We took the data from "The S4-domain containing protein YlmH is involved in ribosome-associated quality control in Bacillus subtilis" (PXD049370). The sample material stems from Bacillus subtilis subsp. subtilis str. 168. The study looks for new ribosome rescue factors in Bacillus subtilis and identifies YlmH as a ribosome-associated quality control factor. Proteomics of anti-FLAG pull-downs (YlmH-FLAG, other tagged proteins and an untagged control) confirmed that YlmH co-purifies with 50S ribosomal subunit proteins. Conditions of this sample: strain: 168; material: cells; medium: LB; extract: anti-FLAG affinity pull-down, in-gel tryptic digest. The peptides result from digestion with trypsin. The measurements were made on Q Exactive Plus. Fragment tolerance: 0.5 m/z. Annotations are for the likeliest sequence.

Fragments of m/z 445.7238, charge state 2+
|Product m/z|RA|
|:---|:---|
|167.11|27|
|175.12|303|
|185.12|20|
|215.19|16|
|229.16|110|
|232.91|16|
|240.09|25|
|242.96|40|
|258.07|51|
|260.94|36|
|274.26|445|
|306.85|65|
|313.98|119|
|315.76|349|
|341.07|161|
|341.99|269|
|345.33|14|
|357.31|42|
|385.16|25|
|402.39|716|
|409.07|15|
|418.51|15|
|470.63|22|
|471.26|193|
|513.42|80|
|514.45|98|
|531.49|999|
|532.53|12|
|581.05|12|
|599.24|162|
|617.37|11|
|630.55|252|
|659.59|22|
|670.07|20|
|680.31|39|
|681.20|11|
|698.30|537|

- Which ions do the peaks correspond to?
  175.12  y1
274.26  y2
402.39  y3
531.49  y4
630.55  y5
315.76  y5 2+
617.37  b5
513.42  y4-H2O
514.45  y4-NH3
306.85  y5-H2O 2+
471.26  b4-H2O
599.24  b5-H2O
698.30  b6-H2O
532.53  y4 iso1

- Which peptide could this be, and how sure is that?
  #1 EMVEQVR (99%)

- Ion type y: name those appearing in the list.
  y1, y2, y3, y4 and y5.

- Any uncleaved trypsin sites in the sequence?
  There are none.

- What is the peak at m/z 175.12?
  The peak at m/z 175.12 is y1: the last residue (R), charge 1+.